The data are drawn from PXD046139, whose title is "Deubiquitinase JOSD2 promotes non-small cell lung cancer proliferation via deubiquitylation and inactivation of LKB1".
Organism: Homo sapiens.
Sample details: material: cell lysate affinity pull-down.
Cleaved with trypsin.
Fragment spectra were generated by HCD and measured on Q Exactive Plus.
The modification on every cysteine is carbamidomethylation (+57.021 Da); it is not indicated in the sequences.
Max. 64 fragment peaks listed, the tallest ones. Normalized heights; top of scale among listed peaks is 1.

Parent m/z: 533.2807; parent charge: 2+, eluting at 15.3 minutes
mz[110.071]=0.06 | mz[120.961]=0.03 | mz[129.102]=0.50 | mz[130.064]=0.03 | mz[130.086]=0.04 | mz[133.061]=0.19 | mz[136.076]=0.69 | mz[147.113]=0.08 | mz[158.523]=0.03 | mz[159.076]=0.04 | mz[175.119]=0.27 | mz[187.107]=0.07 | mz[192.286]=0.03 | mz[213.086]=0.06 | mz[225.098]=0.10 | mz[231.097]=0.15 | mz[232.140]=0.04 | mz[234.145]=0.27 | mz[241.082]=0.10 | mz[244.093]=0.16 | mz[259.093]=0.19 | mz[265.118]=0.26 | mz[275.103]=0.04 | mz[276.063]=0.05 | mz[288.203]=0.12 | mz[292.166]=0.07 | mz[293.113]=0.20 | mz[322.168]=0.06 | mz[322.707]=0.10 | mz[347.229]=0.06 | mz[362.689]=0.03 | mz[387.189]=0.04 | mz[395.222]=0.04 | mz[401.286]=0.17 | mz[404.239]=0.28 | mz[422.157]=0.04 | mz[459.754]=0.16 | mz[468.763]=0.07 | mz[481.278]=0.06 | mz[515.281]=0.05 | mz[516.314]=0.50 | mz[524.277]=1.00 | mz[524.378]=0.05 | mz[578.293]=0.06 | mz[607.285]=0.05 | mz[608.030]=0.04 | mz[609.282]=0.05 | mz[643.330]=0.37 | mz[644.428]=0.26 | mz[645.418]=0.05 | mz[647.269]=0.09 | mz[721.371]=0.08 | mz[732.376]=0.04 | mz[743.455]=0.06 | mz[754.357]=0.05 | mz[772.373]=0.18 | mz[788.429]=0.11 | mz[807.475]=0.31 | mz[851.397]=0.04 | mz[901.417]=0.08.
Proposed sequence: EEYKDILR (prob. 0.99)
PTMs: none
Formula: C47H76N12O16
Cleavages seen: 7 of 7
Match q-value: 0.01
Labelled peaks: 175.119 -> y1+, 288.203 -> y2+, 401.286 -> y3+, 516.314 -> y4+, 322.707 -> y5++, 807.475 -> y6+, 404.239 -> y6++, 468.763 -> y7++, 259.093 -> b2+, 422.157 -> b3+, 459.754 -> y7-H2O++, 241.082 -> b2-H2O+, 647.269 -> b5-H2O+, 231.097 -> a2+, 524.277 -> prec-H2O++, 265.118 -> int. EY-CO, 275.103 -> int. EY-H2O, 292.166 -> int. YK, 293.113 -> int. EY, 136.076 -> Y immonium